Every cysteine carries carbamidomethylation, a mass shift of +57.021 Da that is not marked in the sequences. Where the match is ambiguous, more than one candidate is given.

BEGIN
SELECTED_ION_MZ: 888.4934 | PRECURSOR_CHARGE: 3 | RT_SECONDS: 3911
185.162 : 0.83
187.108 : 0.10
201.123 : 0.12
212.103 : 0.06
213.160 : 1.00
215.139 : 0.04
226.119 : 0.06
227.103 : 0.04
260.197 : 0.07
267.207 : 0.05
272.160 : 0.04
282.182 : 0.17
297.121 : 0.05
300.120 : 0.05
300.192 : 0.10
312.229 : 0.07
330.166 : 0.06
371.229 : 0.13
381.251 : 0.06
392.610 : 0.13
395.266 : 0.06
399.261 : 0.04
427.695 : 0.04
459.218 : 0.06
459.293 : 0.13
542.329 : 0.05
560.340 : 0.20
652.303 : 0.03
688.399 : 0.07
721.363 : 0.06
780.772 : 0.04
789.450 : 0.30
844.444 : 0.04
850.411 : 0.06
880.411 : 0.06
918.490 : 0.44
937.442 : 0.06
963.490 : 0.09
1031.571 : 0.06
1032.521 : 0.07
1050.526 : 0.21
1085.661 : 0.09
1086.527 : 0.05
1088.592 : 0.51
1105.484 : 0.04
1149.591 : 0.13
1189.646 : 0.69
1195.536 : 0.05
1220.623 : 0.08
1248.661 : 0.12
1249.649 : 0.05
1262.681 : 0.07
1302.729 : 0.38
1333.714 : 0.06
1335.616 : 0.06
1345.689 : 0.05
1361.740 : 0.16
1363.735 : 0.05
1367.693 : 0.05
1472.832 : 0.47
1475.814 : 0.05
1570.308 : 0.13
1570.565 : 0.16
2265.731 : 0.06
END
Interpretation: VLVSIEGQDHLGIITGIETQTAQIK, probability 99%
Precursor mass error: +1.6 ppm
Explained intensity: 71%
Bonds covered: 15 of 24
Precursor neutral mass: 2662.458 Da
Order not shown by the fragments: V1-L2, I5-L11, A22-Q23, I24-K25
Matched peaks: 185.162 (a2), 187.108 (int VS), 201.123 (int SI), 213.160 (b2), 215.139 (int IT), 260.197 (y2), 272.160 (y5-NH3^2+), 282.182 (int LVS-H2O), 300.192 (int LVS), 312.229 (b3), 330.166 (int SIE), 371.229 (y3-NH3), 381.251 (b4-H2O), 399.261 (b4), 459.293 (y4), 542.329 (y5-H2O), 560.340 (y5), 688.399 (y6), 789.450 (y7), 918.490 (y8), 1031.571 (y9), 1088.592 (y10), 1189.646 (y11), 1248.661 (b12), 1302.729 (y12), 1361.740 (b13), 1472.832 (y14)

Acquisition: The sample originates from Schistosoma mansoni. Conditions of this sample: material: esophageal fragment; time: adult, 45 days after mouse infection. The enzyme used for digestion was trypsin.